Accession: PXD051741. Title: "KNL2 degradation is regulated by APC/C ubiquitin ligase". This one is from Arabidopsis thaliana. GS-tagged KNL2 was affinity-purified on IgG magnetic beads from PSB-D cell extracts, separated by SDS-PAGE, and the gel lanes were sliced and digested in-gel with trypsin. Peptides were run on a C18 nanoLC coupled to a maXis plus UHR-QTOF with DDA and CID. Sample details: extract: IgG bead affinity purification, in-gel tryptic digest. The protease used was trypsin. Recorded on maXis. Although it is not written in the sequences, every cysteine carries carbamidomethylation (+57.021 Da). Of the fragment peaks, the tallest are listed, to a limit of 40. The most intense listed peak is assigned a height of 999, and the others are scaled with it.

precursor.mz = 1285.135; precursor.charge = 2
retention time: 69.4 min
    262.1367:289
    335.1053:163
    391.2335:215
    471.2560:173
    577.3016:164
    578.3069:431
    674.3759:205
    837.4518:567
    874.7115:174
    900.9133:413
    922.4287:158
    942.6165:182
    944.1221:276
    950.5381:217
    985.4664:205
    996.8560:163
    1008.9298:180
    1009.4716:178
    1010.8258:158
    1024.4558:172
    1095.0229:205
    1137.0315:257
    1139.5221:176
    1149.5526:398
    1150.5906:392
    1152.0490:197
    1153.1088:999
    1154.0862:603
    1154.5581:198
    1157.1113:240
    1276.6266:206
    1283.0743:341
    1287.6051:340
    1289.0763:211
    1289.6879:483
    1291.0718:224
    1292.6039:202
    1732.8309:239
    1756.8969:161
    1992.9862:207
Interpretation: TAVAQDDISGDGTTSTVIFIGELMK - strong
Modifications: none | Formula: C110H181N27O41S | Theoretical neutral mass: 2568.2629 Da | Backbone bonds with an ion: 6 of 24 | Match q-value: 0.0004
Fragment assignments:
mz,ion
391.2335,y3+
471.2560,b5+
577.3016,y5+
837.4518,y7+
950.5381,y8+
1149.5526,y22++
1276.6266,parent-NH3++
1732.8309,b18+
1992.9862,b20+